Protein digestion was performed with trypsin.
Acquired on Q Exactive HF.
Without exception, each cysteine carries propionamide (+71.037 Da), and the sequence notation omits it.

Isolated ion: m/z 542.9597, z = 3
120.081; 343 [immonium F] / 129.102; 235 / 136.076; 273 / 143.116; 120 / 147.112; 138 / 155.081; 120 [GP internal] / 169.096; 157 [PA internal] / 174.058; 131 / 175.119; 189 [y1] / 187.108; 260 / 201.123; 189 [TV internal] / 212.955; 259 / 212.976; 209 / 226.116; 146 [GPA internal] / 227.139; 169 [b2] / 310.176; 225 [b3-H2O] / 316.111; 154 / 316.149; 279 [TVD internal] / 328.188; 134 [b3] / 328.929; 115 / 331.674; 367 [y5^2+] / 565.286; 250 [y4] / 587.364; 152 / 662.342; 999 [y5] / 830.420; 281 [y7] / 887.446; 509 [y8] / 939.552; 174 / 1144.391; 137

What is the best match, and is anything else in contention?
{"[+42.0106]-ALTVDVVGPAPWGFR": "99%"}

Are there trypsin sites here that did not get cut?
No.

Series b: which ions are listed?
b2 and b3.

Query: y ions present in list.
y1, y4, y5, y7 and y8.

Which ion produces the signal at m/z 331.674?
Ion: y5^2+. m/z: 331.674. Corresponds to the last 5 residues (PWGFR), charge 2+.